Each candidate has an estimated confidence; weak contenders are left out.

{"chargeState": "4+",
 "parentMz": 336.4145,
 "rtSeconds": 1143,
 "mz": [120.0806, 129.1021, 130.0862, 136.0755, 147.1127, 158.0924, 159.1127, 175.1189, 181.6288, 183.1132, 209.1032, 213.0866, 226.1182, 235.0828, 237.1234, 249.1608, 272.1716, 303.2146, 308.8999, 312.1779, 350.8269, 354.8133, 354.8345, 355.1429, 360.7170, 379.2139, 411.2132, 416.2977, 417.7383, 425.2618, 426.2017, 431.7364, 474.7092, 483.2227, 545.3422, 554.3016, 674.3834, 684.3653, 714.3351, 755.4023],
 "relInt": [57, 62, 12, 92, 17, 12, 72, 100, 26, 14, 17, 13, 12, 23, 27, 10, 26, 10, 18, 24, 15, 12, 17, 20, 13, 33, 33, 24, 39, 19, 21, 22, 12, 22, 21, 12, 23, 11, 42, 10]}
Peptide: TYINHC[+57.0215]ELHR
Probability correct: 0.99
Mods: carbamidomethylation on C6; Elemental formula: C57H87N19O17S; Error: +3.0 ppm; Backbone bonds with an ion: 7 of 9; Observed mass: 1341.629 Da; Residues the ladder does not order: T1-I3
Annotated peaks: Y immonium at 136.08, y1-NH3+ at 158.09, y1+ at 175.12, a2+ at 237.12, y2+ at 312.18, y3+ at 425.26, y6++ at 426.20, y7-NH3++ at 474.71, y7++ at 483.22, y4+ at 554.30, y5+ at 714.34

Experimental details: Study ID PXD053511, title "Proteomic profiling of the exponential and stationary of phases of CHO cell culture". Sample species: Cricetulus griseus. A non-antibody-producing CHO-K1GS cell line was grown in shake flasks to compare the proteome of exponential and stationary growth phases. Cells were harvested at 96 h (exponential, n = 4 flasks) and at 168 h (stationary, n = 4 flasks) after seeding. Proteolysis was carried out with trypsin. Acquisition details: instrument Orbitrap Eclipse, fragmentation HCD.